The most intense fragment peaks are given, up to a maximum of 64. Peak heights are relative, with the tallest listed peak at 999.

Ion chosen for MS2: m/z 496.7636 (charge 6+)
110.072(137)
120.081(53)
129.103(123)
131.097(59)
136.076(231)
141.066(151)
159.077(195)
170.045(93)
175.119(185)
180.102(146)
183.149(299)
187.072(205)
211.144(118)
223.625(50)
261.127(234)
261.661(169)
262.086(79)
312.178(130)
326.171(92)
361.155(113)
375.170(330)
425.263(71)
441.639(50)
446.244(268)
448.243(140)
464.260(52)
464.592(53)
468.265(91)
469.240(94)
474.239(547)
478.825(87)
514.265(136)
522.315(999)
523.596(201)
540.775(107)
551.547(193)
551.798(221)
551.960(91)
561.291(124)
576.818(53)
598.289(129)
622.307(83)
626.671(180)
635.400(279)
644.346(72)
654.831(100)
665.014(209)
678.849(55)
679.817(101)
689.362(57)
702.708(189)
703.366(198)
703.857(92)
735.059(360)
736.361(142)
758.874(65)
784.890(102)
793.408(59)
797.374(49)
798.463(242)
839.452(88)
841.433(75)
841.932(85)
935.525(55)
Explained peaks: 175.119 y1 +R, 312.178 y2 +H, 425.263 y3 +I, 522.315 y4 +P, 261.661 y4++, 635.400 y5 +L, 798.463 y6 +Y, 935.525 y7 +H, 468.265 y7++, 626.671 y15+++, 665.014 y16+++ +D, 702.708 y17+++ +I, 735.059 y18+++ +P, 261.127 b2 +IM[Oxidation], 375.170 b3 +N, 474.239 b4 +V, 644.346 b6 +LG, 841.932 b15++, 446.244 a4, 159.077 int(GE-CO), 183.149 int(PI-CO), 187.072 int(GE), 211.144 int(PI), 262.086 int(M[Oxidation]N), 326.171 int(PID), 361.155 int(M[Oxidation]NV), 514.265 int(IDER), 110.072 imm(H), 136.076 imm(Y)
Match: IM[Oxidation]NVLGEPIDERGEIKTEHYLPIHR (confidence 0.99)
Mods: oxidation on M2
Elemental formula: C131H211N37O40S
Monoisotopic mass: 2974.5335 Da
Mass error: +1.5 ppm
Intensity explained: 64%
Observed mass: 2974.538 Da

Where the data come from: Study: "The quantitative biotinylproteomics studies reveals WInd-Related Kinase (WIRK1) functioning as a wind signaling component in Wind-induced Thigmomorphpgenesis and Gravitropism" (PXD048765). The biological source of the sample is Arabidopsis thaliana. Recorded for this sample: material: aerial parts; treatment: wind 4 m/s for 5 min; genotype: MKK2-TurboID transgenic. Instrument: Orbitrap Fusion Lumos.